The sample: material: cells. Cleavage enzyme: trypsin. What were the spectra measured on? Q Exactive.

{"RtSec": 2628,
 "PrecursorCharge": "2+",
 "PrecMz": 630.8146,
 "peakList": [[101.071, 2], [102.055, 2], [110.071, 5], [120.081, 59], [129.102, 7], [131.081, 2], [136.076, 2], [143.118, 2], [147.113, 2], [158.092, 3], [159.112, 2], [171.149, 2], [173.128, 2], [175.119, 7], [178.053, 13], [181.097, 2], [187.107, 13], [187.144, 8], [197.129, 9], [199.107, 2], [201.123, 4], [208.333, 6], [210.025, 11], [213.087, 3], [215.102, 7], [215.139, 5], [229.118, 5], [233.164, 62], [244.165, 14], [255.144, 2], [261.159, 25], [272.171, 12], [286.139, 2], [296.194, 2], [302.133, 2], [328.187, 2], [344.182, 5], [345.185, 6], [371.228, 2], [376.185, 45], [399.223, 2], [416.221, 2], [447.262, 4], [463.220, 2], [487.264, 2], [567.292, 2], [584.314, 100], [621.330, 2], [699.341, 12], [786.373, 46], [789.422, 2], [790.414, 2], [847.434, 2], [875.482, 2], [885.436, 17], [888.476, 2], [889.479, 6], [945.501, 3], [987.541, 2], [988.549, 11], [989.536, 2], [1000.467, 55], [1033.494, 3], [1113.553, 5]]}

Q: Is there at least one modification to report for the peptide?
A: No, nothing to report.

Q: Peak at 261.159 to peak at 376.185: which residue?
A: Here the gap is 115.026, a match for aspartate (D) with its residue mass of 115.027.

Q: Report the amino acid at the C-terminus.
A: R (arginine).

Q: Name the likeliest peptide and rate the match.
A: FLDVSDPTNPR
Confidence: confident, 99%

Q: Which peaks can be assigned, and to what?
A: 175.119 y1; 272.171 y2; 487.264 y4; 584.314 y5; 699.341 y6; 786.373 y7; 885.436 y8; 1000.467 y9; 1113.553 y10; 261.159 b2; 376.185 b3; 158.092 y1-NH3; 255.144 y2-NH3; 567.292 y5-NH3; 233.164 a2; 159.112 int(VS-CO); 181.097 int(PT-H2O); 187.107 int(VS); 199.107 int(PT); 201.123 int(LD-CO); 213.087 int(DP); 215.102 int(DV); 229.118 int(LD); 302.133 int(DVS); 328.187 int(LDV); 120.081 imm F

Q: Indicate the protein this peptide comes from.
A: LVIVD repeat-containing protein (RAM_35540, A0A9R0UC67), residues 396 to 406.

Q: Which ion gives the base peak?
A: You are looking at y5 at m/z 584.314, which corresponds to the last 5 residues (PTNPR), charge 1+.

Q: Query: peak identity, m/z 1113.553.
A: Identity of m/z 1113.553: y10 - the last 10 residues (LDVSDPTNPR), charge 1+.